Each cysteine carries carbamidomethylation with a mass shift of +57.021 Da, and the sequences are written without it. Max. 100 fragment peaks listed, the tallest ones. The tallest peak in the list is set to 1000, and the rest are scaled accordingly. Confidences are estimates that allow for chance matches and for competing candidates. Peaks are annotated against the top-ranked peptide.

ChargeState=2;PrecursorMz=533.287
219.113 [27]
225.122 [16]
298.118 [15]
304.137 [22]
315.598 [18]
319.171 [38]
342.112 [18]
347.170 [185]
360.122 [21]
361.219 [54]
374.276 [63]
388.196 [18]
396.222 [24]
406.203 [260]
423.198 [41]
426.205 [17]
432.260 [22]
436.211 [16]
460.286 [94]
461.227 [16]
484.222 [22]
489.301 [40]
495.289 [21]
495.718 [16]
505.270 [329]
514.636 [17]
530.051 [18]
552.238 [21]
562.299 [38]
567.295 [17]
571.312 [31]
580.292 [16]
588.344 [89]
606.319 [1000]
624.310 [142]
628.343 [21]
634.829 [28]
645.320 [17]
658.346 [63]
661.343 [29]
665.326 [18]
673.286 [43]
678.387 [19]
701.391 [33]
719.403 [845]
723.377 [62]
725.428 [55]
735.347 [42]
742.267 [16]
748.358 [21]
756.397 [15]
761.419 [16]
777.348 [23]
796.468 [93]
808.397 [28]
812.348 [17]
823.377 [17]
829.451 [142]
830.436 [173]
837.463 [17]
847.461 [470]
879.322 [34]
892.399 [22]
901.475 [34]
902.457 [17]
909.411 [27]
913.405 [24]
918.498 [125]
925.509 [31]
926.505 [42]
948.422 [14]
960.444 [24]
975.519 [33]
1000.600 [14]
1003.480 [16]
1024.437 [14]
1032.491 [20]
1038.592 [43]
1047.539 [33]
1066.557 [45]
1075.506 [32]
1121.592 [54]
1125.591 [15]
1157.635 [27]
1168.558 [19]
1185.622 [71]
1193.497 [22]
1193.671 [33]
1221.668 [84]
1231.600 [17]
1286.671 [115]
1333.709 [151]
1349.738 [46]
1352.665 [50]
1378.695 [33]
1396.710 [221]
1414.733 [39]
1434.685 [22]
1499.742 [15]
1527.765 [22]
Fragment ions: 319.171 = y3 +GSR, 406.203 = y4 +S, 505.270 = y5 +V, 606.319 = y6 +T, 719.403 = y7 +L, 847.461 = y8 +Q, 918.498 = y9 +A, 219.113 = b2 +FA, 347.170 = b3 +Q, 388.196 = y4-H2O, 701.391 = y7-H2O, 829.451 = y8-H2O, 830.436 = y8-NH3, 901.475 = y9-NH3
Ranking: {"FAQLTVSGSR": "confident"}
PTMs: none
Calculated mass: 1064.5615 Da
Matched intensity: 54%
Cleavages seen: 7 of 9
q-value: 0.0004
From protein: Replication factor C subunit 4 (Rfc4, Q99J62)
Neutral mass: 1064.559 Da

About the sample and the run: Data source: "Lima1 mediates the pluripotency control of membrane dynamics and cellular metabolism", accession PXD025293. The sample derives from Mus musculus. The sample: treatment: proximity-dependent biotinylation of Lima1 interactors; extract: anti-biotin antibody enrichment of biotinylated peptides. For digestion, trypsin was used. The instrument was timsTOF Pro. Fragments with a clear isotope pattern were recalculated as singly charged ions.